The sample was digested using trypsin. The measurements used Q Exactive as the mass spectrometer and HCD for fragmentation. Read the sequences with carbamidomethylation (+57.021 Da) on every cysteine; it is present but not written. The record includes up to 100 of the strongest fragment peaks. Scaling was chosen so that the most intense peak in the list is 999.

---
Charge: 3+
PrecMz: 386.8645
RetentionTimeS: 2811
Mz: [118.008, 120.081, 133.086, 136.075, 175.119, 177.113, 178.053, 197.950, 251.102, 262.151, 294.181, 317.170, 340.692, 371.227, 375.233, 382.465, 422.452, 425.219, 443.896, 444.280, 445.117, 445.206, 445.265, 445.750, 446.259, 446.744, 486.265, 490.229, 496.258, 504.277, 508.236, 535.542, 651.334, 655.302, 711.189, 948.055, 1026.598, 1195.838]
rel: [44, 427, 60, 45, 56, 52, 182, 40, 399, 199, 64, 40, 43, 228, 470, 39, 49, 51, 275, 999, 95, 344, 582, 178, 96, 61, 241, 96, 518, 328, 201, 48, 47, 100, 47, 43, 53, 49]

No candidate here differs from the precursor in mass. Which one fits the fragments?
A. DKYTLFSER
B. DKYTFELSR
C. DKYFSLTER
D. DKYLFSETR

Choice B, DKYTFELSR. Series b and y, matched ions: 3 for A, 7 for B, 1 for C and 1 for D.

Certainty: near certain
Fragment matches:
120.081  immonium F
136.075  immonium Y
175.119  y1
262.151  y2
317.170  y5-H2O 2+
375.233  y3
486.265  y4-H2O
490.229  b4-H2O
504.277  y4
508.236  b4
651.334  y5
655.302  b5